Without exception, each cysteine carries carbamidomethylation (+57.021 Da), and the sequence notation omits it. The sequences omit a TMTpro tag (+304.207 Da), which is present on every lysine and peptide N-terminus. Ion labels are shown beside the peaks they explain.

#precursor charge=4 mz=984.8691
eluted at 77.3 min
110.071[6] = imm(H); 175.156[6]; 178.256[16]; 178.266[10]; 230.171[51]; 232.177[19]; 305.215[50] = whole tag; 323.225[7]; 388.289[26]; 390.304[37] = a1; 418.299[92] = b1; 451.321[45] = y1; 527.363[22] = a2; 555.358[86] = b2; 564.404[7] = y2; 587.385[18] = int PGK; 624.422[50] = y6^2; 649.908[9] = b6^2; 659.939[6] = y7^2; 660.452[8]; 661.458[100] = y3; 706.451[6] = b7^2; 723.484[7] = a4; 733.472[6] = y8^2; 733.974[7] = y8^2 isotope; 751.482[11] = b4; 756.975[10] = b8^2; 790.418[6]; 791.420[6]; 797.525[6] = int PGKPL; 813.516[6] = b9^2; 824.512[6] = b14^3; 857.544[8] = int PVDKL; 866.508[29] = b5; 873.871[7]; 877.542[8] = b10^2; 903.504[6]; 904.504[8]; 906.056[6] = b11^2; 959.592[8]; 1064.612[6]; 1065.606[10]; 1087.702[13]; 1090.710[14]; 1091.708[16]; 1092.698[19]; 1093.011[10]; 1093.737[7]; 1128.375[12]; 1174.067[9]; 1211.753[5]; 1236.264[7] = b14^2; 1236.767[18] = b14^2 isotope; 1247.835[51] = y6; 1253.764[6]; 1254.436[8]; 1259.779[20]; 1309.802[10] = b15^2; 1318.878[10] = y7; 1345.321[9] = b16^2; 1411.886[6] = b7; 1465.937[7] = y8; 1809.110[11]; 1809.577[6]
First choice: IHPVDKLTIQGLKDFAPGKPLK
Conf.: near certain, 99%
Other candidates: none found
Modifications: only the fixed ones; Molecular formula: C153[13C]35H312N34[15N]10O44; Calculated monoisotopic mass: 3935.4407 Da; Precursor mass error: +1.7 ppm; Explained intensity: 68%; Cleavages seen: 16 of 21; Organism: Mus musculus

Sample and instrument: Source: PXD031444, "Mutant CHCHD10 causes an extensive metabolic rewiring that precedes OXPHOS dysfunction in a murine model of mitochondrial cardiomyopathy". In terms of species, the sample is from Mus musculus. Sample details: material: heart. Digested with trypsin. Spectra were recorded on Orbitrap Fusion Lumos using HCD fragmentation.